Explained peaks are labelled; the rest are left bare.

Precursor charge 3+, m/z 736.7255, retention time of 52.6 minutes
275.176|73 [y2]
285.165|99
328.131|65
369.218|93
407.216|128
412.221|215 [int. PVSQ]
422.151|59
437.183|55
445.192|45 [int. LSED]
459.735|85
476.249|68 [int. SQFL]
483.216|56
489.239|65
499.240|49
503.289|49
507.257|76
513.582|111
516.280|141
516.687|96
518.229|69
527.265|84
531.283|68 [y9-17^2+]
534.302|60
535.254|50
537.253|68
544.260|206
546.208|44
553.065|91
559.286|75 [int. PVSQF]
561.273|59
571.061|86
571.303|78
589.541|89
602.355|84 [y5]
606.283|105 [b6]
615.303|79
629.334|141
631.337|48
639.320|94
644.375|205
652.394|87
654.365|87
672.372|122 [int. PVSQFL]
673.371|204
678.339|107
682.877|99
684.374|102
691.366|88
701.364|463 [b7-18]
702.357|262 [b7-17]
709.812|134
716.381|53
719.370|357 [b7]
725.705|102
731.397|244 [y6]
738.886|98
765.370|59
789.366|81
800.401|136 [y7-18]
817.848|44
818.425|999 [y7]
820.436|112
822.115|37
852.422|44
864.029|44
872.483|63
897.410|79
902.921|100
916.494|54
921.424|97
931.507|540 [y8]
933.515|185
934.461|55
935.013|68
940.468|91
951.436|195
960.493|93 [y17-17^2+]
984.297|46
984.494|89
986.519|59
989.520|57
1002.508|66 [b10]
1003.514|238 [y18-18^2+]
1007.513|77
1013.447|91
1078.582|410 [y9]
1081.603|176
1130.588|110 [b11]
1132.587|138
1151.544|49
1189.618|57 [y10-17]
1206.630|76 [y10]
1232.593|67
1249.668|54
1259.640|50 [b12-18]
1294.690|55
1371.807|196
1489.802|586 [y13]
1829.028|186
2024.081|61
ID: LASYNGIPVSQFLSEDVLQK
Confidence: 0.90
Runners-up: n/a
Mods: none | Backbone bonds with an ion: 9 of 19 | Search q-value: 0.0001 | Source protein: Malate dehydrogenase (mdh, A5FHP3) | Protein positions: 186-205 | Organism: Flavobacterium johnsoniae | Neutral mass: 2207.155 Da | Stretches of unproven order: L1-G6, P8-S10, D16-L18, Q19-K20

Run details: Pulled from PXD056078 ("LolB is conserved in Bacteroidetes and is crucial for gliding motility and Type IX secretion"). Species: Flavobacterium johnsoniae. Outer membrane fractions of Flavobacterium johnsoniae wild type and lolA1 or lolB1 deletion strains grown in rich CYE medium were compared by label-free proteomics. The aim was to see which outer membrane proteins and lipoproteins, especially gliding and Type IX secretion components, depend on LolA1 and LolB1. Protease: trypsin. Instrument: timsTOF Pro.